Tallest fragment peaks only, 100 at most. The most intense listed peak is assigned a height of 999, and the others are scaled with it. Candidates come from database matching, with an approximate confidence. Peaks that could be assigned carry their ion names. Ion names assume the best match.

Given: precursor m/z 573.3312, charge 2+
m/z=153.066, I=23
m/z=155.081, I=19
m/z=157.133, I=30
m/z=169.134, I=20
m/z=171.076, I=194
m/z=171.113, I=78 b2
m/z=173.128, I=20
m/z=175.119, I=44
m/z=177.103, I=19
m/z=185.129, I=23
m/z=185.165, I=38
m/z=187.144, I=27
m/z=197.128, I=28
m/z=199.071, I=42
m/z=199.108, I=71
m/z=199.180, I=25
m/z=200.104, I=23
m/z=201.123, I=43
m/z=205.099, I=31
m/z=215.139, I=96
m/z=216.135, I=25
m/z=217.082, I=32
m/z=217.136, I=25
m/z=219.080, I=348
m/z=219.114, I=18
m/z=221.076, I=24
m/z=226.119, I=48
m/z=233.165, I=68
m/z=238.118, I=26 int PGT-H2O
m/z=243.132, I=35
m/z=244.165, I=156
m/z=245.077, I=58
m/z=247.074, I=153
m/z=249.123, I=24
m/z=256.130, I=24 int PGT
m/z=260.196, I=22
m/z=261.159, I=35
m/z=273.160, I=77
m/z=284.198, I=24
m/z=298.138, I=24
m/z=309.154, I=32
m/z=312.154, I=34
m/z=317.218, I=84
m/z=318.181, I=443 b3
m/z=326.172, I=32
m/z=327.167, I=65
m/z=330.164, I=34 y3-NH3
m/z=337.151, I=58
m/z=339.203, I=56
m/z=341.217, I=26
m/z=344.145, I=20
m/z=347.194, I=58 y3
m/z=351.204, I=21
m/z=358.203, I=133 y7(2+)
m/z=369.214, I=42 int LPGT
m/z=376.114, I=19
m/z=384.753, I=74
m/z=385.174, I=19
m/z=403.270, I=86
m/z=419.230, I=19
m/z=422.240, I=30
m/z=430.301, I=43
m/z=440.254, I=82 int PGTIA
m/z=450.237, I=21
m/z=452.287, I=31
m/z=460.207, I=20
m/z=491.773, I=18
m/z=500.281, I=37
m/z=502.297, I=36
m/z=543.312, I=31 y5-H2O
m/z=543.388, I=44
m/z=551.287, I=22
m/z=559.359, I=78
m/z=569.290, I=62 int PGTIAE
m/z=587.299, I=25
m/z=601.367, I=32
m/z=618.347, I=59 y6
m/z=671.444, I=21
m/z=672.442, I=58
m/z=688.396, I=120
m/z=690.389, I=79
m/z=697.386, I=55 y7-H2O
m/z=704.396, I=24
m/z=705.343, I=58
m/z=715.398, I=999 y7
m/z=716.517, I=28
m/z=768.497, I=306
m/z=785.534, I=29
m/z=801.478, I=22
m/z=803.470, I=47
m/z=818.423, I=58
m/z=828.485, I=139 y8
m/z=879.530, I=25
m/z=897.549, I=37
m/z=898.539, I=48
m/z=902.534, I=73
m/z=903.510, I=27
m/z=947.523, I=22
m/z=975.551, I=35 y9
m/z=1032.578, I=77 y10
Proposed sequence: LGFLPGTIAEK - 0.99
Modifications: none
Calculated monoisotopic mass: 1144.6492 Da
Precursor error: -1.2 ppm
Share of listed intensity explained: 36%
Backbone bonds with an ion: 6 of 10
Protein match: PhoH-like protein (phoH, O67366)
Protein positions: 185-195
Taxon: Aquifex aeolicus
Probably mixed in: DMEPQLIGLK [z=2] - 247.07 is b2, 260.20 is y2, 317.22 is y3, 430.30 is y4, 543.39 is y5, 671.44 is y6, 768.50 is y7

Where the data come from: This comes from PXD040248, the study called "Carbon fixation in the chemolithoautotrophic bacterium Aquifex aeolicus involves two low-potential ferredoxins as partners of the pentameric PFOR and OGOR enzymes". Sample from Aquifex aeolicus. The sample: strain: VF5; material: cells; medium: SME mineral medium with thiosulfate under H2/CO2; time: late exponential phase; extract: total protein extract (5% SDS), S-Trap digestion. Digestion of the proteins employed trypsin. Precursors were fragmented using HCD; instrument: Q Exactive.